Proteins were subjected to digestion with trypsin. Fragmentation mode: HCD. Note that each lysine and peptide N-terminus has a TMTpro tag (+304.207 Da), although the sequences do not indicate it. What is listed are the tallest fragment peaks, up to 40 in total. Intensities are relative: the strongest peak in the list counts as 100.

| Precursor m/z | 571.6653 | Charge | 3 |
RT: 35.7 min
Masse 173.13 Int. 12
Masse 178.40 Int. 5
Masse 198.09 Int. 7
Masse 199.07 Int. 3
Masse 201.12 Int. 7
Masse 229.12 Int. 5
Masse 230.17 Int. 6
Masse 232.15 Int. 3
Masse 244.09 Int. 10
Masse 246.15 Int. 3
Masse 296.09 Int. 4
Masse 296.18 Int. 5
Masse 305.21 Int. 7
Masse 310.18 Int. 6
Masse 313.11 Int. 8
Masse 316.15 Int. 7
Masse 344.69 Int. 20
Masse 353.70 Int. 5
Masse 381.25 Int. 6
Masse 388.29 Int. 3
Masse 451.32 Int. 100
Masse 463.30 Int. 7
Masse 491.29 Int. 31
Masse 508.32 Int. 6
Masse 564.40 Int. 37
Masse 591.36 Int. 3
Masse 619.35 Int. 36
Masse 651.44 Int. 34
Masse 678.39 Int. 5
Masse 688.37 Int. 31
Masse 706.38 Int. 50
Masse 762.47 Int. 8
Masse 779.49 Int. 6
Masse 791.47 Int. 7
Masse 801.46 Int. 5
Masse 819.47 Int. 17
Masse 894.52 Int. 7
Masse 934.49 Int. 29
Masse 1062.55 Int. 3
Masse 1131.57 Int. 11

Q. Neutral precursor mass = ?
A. A neutral mass of 1711.974 Da follows from (m/z − 1.00728) × 3.

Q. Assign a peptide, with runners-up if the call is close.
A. WQSLDQSIK
Match probability: 0.99

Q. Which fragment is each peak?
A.
173.13	internal SL-CO
201.12	internal SL
229.12	internal LD
244.09	internal DQ
305.21	whole tag
316.15	internal SLD
381.25	y4-H2O++
451.32	y1
463.30	a1
491.29	b1
564.40	y2
591.36	a2
619.35	b2
651.44	y3
678.39	a3
688.37	b3-H2O
706.38	b3
762.47	y4-NH3
779.49	y4
791.47	a4
801.46	b4-H2O
819.47	b4
894.52	y5
934.49	b5
1062.55	b6
1131.57	b7-H2O

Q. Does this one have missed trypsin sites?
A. None were missed.

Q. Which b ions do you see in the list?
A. b1, b2, b3, b4, b5 and b6.